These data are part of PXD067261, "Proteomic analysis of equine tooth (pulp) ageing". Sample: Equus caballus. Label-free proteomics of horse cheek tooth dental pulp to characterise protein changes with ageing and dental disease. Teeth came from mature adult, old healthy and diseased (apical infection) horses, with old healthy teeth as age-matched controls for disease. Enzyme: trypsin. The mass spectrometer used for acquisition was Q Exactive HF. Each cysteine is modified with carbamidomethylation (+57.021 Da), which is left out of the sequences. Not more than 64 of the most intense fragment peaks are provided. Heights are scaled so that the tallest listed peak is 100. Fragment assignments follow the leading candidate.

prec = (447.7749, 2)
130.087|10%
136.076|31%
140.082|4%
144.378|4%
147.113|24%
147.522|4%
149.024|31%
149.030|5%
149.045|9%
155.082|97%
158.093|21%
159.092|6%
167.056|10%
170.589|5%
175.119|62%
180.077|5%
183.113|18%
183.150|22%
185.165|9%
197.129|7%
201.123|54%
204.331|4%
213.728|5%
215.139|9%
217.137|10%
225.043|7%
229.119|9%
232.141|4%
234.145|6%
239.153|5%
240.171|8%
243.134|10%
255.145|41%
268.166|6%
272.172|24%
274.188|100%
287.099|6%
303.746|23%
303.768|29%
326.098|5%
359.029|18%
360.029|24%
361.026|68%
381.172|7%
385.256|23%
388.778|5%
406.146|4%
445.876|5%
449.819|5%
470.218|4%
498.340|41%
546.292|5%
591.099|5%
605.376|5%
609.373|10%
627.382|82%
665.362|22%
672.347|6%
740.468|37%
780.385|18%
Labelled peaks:
175.12,y1 +R
272.17,y2 +P
385.26,y3 +I
498.34,y4 +I
627.38,y5 +E
740.47,y6 +I
155.08,b2 +GP
268.17,b3 +I
158.09,y1-NH3
255.15,y2-NH3
609.37,y5-H2O
240.17,a3
215.14,int. IE-CO
243.13,int. IE
Peptide call: GPIEIIPR [0.99]
Modifications: none | Molecular formula: C41H71N11O11 | Theoretical neutral mass: 893.5335 Da | Organism: Equus caballus | Order taken from the database: G1-P2